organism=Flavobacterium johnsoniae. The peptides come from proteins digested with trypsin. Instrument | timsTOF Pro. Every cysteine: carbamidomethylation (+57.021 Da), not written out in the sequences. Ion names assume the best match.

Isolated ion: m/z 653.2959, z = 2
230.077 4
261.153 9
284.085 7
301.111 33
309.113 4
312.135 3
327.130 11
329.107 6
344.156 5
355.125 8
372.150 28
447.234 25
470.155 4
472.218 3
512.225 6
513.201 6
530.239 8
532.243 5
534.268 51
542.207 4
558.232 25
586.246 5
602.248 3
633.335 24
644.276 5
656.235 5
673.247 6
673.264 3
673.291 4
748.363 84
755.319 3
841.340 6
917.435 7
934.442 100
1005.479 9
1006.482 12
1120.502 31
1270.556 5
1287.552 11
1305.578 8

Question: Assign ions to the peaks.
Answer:
261.153 → y3 +GGK
447.234 → y4 +W
534.268 → y5 +S
633.335 → y6 +V
748.363 → y7 +D
934.442 → y8 +W
1005.479 → y9 +A
1120.502 → y10 +D
301.111 → b3 +AND
372.150 → b4 +A
558.232 → b5 +W
673.264 → b6 +D
284.085 → b3-NH3
355.125 → b4-NH3
656.235 → b6-NH3
841.340 → b8-H2O
344.156 → a4
530.239 → a5
1305.578 → precursor
230.077 → internal ND
472.218 → internal AWDV

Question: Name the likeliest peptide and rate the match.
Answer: ANDAWDVSWGGK
Estimated confidence: 0.99

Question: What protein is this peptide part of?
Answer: Hypothetical lipoprotein (Fjoh_1407, A5FK33), residues 319 to 330.

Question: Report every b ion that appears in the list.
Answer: b3, b4, b5 and b6.

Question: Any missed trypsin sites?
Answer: Missed cleavages: none.

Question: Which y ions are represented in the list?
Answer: y3, y4, y5, y6, y7, y8, y9 and y10.